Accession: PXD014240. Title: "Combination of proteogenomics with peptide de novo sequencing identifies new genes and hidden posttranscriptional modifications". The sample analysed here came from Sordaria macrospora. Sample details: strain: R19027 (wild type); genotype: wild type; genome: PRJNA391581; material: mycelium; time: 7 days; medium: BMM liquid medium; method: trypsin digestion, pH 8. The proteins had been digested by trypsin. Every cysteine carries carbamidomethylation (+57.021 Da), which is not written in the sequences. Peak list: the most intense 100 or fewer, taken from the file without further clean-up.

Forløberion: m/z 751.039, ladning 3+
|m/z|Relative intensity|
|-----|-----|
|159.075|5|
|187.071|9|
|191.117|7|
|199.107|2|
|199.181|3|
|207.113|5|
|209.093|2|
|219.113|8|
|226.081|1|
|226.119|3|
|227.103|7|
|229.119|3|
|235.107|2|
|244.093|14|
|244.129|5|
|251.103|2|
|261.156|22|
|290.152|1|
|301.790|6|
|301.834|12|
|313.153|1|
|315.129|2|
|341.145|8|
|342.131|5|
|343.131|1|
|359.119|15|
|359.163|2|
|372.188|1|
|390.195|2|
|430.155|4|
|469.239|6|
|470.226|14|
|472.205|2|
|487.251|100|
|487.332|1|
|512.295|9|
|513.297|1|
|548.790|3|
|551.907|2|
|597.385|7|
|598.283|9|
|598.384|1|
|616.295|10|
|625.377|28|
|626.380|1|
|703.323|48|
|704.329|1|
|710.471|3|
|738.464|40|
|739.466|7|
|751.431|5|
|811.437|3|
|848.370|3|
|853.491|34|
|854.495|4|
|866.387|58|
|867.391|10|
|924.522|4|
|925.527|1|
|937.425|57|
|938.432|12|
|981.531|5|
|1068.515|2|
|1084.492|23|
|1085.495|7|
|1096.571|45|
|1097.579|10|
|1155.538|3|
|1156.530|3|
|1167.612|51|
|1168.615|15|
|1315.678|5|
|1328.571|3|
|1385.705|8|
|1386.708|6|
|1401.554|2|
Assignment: VRQQLIDAGDAFAYSEPENK, probability 99%
Modified residues: none
Theoretical neutral mass: 2250.0917 Da
Explained intensity: 92%
Cleavages seen: 14 of 19
Source protein: leucine--tRNA ligase (SMACR_08166, A0A8S8ZKG9)
Position in protein: 531-550
What each peak is:
y2 261.156
y3 390.195
y4 487.251
y4^2 244.129
y5 616.295
y6 703.323
y7 866.387
y8 937.425
y9 1084.492
y10 1155.538
b4 512.295
b5 625.377
b6 738.464
b7 853.491
b8 924.522
b10 1096.571
b10^2 548.790
b11 1167.612
b13 1385.705
y3-18 372.188
y4-18 469.239
y4-17 470.226
y5-18 598.283
y7-18 848.370
a5 597.385
a6 710.471
internal DA-28 159.075
internal DA 187.071
internal AF-28 191.117
internal EP-28 199.107
internal AY-28 207.113
internal EP-18 209.093
internal AF 219.113
internal EN-18 226.081
internal EP 227.103
internal ID 229.119
internal AY 235.107
internal EN 244.093
internal YS 251.103
internal AFA 290.152
internal AGDA 315.129
internal PEN 341.145
internal DAGD 359.119
b4 isotope 513.297
a5 isotope 598.384
b5 isotope 626.380
y6 isotope 704.329
b6 isotope 739.466
b7 isotope 854.495
y7 isotope 867.391
b8 isotope 925.527
y8 isotope 938.432
y9 isotope 1085.495
b10 isotope 1097.579
b11 isotope 1168.615
b13 isotope 1386.708